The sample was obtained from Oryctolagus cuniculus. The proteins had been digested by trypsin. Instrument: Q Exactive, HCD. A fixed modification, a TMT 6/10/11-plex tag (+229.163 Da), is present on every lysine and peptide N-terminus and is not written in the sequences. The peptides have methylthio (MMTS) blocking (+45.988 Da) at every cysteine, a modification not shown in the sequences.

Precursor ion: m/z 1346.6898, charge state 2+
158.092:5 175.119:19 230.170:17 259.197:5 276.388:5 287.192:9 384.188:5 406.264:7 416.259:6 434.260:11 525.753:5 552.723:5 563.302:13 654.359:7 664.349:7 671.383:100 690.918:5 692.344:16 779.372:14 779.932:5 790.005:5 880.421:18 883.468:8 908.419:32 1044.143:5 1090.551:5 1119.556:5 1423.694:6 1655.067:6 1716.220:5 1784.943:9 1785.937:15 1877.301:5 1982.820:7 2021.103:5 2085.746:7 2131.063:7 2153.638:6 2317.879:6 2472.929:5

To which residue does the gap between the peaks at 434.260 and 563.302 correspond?
Delta = 129.042; match: glutamate (E) (residue mass 129.043).

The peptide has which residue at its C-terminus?
Arginine (R).

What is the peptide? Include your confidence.
GFEESEPLTGFLTTAPDGPTQLR
Assignment confidence: 99%

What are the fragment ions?
175.119	y1
416.259	y3
671.383	y6
883.468	y8
1784.943	y17
287.192	b1
434.260	b2
563.302	b3
692.344	b4
779.372	b5
908.419	b6
1423.694	b11
158.092	y1-NH3
654.359	y6-NH3
259.197	a1
406.264	a2
664.349	a4
880.421	a6
384.188	GPTQ internal
230.170	whole tag
1785.937	y17 M+1

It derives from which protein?
Tenascin XB (G1SSA8), residues 448 to 470.

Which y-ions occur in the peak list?
y1, y3, y6, y8 and y17.

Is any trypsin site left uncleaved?
None present.